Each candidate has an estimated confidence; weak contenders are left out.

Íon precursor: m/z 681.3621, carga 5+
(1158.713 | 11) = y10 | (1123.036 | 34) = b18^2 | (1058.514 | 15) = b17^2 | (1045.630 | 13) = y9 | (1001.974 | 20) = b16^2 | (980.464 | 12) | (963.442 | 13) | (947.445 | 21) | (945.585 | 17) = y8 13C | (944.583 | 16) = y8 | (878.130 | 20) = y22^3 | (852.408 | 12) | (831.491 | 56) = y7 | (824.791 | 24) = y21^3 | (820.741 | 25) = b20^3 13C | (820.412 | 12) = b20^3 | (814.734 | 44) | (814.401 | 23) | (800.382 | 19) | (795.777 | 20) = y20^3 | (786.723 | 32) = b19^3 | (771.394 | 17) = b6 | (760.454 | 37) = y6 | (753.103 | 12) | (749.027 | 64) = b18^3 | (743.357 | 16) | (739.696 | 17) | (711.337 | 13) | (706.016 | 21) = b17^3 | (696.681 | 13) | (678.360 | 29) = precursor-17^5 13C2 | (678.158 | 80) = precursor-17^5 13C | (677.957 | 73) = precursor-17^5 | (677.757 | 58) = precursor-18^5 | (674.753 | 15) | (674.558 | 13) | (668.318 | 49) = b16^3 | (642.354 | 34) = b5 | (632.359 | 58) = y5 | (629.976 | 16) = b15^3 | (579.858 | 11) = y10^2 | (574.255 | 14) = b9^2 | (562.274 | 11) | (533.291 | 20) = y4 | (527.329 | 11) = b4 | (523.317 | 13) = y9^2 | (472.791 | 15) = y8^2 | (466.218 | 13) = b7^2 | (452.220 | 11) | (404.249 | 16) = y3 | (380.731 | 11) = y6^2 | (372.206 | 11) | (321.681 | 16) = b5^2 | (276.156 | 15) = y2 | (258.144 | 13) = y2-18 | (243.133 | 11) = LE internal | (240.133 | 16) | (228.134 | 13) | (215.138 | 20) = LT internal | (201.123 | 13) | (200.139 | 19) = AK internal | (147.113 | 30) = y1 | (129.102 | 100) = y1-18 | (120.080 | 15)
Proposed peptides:
  RKLEDEC[Carbamidomethyl]SELKRDIDDLELTLAKVEKEK (very strong)
Precursor error: +0.9 ppm; Intensity explained: 78%; Source protein: Myosin-7 (MYH7, P12883); Protein positions: 941-968; Species: Homo sapiens; Neutral mass: 3401.774 Da; Order not fixed by the main ion series: R1-E4, L10-D15

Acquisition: Biological source: Homo sapiens. Recorded for this sample: clinical group: histologically normal; time: fetal; material: heart; extract: basic reversed-phase peptide fractionation; method: basic reversed-phase fractionation, LTQ Orbitrap Elite; fraction: 25. The peptides result from digestion with trypsin. The technique used to fragment the peptides was HCD.